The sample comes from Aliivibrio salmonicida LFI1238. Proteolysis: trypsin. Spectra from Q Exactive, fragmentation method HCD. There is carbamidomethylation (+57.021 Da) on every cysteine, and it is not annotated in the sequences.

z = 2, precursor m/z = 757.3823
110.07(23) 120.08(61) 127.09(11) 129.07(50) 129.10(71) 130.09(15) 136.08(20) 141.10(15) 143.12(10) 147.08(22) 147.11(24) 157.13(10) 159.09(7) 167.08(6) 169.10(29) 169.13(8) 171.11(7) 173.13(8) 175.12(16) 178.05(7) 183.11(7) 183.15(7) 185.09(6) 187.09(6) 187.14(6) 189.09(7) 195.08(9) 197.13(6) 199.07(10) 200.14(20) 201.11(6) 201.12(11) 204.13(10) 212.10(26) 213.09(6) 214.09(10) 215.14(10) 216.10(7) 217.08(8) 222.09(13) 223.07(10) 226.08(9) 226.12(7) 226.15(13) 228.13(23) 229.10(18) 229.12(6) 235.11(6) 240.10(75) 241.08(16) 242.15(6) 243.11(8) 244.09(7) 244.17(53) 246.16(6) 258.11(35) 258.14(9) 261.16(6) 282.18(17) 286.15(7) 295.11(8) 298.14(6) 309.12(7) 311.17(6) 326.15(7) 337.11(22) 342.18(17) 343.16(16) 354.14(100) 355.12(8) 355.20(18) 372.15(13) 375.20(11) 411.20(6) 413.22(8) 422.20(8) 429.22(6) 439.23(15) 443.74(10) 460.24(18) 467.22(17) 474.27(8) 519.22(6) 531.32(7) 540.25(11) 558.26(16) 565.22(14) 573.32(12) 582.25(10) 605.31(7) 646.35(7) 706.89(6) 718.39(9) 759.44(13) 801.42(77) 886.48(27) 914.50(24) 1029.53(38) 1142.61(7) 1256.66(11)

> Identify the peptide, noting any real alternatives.
EQNLDLPMLSEPK
P(correct): 99%

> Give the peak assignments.
m/z 129.10: y1-H2O+
m/z 130.09: y1-NH3+
m/z 147.11: y1+
m/z 226.15: y2-H2O+
m/z 240.10: b2-H2O+
m/z 241.08: b2-NH3+
m/z 244.17: y2+
m/z 258.11: b2+
m/z 342.18: internal LPM
m/z 343.16: internal NLD
m/z 354.14: b3-H2O+
m/z 355.12: b3-NH3+
m/z 355.20: y3-H2O+
m/z 372.15: b3+
m/z 429.22: internal PMLS
m/z 460.24: y4+
m/z 467.22: b4-H2O+
m/z 558.26: internal PMLSE
m/z 573.32: y5+
m/z 582.25: b5-H2O+
m/z 801.42: y7+
m/z 914.50: y8+
m/z 1029.53: y9+
m/z 1142.61: y10+
m/z 1256.66: y11+

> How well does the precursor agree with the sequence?
The error is +0.4 ppm, given a calculated m/z of 757.3820.